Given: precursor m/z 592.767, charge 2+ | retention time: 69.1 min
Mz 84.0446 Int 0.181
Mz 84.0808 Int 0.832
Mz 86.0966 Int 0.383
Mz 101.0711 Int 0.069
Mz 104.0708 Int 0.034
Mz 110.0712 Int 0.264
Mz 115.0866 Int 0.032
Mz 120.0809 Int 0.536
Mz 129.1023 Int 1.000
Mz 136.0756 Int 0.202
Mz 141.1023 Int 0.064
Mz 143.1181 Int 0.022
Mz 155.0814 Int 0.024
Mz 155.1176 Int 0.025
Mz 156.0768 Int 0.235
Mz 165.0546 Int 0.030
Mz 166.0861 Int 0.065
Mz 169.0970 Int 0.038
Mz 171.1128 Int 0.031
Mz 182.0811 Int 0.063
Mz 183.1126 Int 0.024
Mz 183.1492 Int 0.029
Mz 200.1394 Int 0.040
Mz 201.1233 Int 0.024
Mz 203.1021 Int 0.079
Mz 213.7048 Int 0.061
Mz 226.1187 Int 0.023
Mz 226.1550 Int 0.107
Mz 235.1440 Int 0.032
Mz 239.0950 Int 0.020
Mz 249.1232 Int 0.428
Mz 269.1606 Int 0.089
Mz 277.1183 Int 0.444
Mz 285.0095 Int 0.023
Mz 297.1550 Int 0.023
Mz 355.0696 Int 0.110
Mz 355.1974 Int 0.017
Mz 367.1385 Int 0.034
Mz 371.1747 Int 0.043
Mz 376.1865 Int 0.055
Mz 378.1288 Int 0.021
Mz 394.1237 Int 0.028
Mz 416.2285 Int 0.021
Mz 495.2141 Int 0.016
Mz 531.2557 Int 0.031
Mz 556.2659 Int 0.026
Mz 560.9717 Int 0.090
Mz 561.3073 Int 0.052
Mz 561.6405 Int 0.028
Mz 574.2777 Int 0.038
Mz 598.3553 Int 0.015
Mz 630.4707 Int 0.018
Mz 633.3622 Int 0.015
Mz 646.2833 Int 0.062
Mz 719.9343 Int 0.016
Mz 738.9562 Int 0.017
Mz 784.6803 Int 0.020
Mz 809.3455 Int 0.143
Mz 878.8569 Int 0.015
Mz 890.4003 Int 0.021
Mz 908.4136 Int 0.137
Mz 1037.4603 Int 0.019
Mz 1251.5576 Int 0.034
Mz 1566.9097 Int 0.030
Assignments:
  156.08 y1 +H
  269.16 y2 +L
  416.23 y3 +F
  531.26 y4 +D
  646.28 y5 +D
  809.35 y6 +Y
  908.41 y7 +V
  1037.46 y8 +E
  277.12 b2 +FE
  376.19 b3 +V
  890.40 y7-H2O
  249.12 a2
  378.13 internal DDF
  394.12 internal YDD
  84.04 immonium E-H2O
  86.10 immonium L/I
  110.07 immonium H
  120.08 immonium F
  136.08 immonium Y
Sequence: FEVYDDFLH (prob. 99%)
PTMs: none | Backbone bonds with an ion: 8 of 8 | Taxon: Homo sapiens | Residues whose order the peaks leave open: none

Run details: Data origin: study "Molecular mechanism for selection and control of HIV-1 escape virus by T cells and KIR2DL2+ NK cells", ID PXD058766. The study covers Homo sapiens and Human immunodeficiency virus 1. Sample details: strain: CD4.221-C*12:02; material: B lymphoblastoid cells; treatment: HIV-1 NL4-3 PolV472A infection; genotype: virus Pol V472A mutant; time: 3 days post infection; extract: HLA class I peptides (W6/32 immunoprecipitation); fraction: even fraction pool. The peptides were not produced by a protease digestion step. The experiment used Q Exactive HF as its mass spectrometer.